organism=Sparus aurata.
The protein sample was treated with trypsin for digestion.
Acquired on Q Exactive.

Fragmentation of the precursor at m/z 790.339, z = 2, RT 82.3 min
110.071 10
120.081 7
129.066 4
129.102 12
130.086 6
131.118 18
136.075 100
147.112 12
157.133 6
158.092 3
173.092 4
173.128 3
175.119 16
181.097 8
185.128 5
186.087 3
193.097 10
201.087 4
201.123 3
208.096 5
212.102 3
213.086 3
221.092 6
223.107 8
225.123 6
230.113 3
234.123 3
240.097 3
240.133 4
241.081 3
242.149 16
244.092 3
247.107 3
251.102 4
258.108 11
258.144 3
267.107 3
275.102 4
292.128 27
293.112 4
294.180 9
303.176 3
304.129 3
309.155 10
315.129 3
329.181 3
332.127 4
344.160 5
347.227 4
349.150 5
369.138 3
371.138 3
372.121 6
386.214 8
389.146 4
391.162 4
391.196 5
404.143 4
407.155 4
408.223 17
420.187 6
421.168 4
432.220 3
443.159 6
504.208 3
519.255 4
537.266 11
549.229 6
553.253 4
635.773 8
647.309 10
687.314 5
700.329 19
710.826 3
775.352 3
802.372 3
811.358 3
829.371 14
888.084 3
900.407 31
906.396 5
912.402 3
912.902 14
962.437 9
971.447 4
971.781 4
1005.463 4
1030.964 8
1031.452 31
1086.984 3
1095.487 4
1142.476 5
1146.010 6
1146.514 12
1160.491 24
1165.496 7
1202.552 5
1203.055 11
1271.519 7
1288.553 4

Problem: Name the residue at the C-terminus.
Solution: K, lysine.

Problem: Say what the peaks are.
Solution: Imm-F (120.081), b2 (129.066), y1-H2O (129.102), y1-NH3 (130.086), Imm-Y (136.075), y1 (147.112), internal AE-CO (173.092), internal GY-CO (193.097), internal AE (201.087), internal GY (221.092), internal QE-CO (230.113), internal QE-H2O (240.097), internal EN (244.092), internal QE (258.108), internal EY-H2O (275.102), b3 (292.128), internal EY (293.112), y2 (294.180), internal EMA (332.127), internal GYQ (349.150), internal QEM-H2O (371.138), internal QEM (389.146), internal ENF (391.162), y3-NH3 (391.196), internal YEN (407.155), y3 (408.223), b4 (420.187), internal YQE (421.168), y4-H2O (519.255), y4 (537.266), b5 (549.229), y10-H2O++ (635.773), y5 (700.329), y6-H2O (811.358), y6 (829.371), y7 (900.407), y8 (1031.452), y9-H2O (1142.476), y9 (1160.491), y10-NH3 (1271.519), y10 (1288.553)

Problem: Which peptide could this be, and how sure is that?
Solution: AGYQEMAEYENFK (99%)